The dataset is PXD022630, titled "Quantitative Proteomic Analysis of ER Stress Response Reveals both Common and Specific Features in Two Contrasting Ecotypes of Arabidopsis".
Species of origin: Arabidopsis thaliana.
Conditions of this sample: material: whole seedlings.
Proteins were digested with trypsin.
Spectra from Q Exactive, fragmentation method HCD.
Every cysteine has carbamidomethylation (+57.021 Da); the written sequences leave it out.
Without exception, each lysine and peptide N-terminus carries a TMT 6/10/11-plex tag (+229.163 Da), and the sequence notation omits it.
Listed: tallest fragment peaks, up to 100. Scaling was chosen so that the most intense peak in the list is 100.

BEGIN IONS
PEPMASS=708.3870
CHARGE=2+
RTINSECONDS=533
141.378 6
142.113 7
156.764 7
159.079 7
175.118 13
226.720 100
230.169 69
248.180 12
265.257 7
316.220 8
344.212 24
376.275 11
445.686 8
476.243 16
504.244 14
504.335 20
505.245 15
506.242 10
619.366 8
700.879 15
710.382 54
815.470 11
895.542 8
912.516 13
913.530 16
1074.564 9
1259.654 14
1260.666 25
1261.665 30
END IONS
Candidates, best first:
* NCPPVDQK (confidence 99%)
Modified residues: only the fixed ones
Elemental formula: C55[13C]8H104N14[15N]2O18S
Calculated monoisotopic mass: 1414.7644 Da
Matched intensity: 35%
Bond coverage: 6 of 7
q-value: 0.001
Neutral mass: 1414.759 Da
Stretches of unproven order: P4-V5
Annotation: 230.17 intact tag; 316.22 a1; 344.21 b1; 376.28 y1; 476.24 a2; 504.24 b2; 504.34 y2; 619.37 y3; 815.47 y5; 912.52 y6